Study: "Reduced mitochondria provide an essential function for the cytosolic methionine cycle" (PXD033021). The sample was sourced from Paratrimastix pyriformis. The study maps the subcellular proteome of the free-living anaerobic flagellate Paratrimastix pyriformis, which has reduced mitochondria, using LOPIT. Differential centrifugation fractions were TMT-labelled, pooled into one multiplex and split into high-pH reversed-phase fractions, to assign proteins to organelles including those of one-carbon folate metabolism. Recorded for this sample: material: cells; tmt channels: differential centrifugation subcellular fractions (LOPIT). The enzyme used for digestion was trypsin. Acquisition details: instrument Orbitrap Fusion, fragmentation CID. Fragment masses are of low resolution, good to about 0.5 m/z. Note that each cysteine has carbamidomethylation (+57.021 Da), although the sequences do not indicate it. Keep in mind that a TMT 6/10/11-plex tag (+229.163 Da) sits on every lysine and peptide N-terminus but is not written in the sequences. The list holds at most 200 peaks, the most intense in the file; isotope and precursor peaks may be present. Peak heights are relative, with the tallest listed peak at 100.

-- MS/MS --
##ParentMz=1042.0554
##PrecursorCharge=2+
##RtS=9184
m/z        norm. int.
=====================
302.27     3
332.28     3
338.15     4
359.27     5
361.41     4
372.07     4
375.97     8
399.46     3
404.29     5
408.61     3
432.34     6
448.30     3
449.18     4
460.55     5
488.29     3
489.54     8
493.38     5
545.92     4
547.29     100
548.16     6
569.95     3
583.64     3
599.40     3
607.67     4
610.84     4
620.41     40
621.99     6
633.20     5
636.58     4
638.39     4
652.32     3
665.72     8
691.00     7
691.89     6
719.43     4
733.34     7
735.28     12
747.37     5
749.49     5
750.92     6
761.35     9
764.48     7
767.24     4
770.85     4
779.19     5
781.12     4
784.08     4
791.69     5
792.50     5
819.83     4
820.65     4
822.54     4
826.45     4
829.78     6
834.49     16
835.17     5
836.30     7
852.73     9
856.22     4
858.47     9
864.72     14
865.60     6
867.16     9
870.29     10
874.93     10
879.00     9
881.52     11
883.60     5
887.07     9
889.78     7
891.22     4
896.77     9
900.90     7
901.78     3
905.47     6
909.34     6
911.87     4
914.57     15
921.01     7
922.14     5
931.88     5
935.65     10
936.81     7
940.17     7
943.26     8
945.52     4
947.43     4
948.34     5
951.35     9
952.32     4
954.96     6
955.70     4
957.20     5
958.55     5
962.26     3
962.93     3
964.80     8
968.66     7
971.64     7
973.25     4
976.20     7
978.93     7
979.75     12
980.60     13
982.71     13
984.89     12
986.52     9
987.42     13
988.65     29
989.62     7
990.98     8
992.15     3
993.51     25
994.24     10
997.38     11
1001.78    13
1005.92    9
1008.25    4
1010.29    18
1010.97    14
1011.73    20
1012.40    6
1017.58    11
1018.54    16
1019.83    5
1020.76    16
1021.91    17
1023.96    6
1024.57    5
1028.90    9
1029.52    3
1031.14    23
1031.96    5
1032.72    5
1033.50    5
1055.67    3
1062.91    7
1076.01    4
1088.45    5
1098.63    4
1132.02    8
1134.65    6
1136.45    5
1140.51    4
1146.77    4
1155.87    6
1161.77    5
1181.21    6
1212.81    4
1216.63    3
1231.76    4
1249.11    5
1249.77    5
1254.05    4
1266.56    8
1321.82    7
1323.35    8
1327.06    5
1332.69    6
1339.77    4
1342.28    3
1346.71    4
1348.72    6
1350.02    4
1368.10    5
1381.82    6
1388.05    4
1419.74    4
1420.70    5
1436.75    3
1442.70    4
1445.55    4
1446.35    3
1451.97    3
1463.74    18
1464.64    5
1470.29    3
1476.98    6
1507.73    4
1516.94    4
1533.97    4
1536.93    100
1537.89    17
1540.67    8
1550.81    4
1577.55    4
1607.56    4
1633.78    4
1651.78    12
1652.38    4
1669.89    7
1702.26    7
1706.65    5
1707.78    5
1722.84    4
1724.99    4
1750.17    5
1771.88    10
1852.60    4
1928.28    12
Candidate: MAN(+0.98)GGTTCILVDMLK (prob. 0.95)
Mods: deamidation on N3
Monoisotopic mass: 2082.0929 Da
Mass error: +1.6 ppm
Share of listed intensity explained: 23%
Cleavages seen: 9 of 14
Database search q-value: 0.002
Species: Paratrimastix pyriformis
Fragment matches: [(489.54, "y(2)"), (620.41, "y(3)"), (834.49, "y(5)"), (1321.82, "y(9)"), (1536.93, "y(12)"), (1651.78, "y(13)"), (1722.84, "y(14)"), (432.34, "b(2)"), (547.29, "b(3)"), (1136.45, "b(9)"), (1348.72, "b(11)"), (1463.74, "b(12)"), (359.27, "y(1)-NH3"), (404.29, "a(2)"), (548.16, "b(3) iso1"), (1464.64, "b(12) iso1"), (1537.89, "y(12) iso1")]